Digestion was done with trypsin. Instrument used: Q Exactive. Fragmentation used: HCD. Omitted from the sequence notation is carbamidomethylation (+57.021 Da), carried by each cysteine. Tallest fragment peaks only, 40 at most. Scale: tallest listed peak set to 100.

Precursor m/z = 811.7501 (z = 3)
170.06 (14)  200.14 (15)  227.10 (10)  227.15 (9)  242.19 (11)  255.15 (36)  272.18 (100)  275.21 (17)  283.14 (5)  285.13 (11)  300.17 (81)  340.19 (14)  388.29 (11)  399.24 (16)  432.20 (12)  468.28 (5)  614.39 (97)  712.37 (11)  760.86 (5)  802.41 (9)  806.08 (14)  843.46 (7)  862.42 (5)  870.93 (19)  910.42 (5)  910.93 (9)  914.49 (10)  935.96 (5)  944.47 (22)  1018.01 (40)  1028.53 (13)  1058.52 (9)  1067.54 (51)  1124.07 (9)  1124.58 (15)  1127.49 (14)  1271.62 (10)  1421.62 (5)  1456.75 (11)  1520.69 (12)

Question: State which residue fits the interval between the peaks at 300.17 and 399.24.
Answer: Between the peaks lies a gap of 99.07, matching valine (V), for which the residue mass is 99.07.

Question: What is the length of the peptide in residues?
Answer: It contains 20 residues.

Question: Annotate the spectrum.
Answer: 227.10 [PE internal], 242.19 [LK internal], 272.18 [a(2)], 275.21 [y(2)], 285.13 [FH internal], 300.17 [b(2)], 340.19 [PEL internal], 388.29 [y(3)], 399.24 [b(3)], 432.20 [FFH internal], 468.28 [PELK internal], 614.39 [y(5)], 802.41 [y(14)^2], 806.08 [p-NH3^3], 843.46 [y(7)], 862.42 [y(15)-NH3^2], 870.93 [y(15)^2], 910.42 [b(15)^2], 910.93 [b(15)^2 13C], 914.49 [y(8)], 935.96 [y(16)-NH3^2], 944.47 [y(16)^2], 1018.01 [y(17)^2], 1028.53 [y(9)], 1058.52 [y(18)-H2O^2], 1067.54 [y(18)^2], 1124.07 [y(19)^2], 1271.62 [y(11)], 1456.75 [y(13)]

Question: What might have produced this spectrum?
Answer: WLVFFHFGKNENANDPELKK (almost certain, 99%)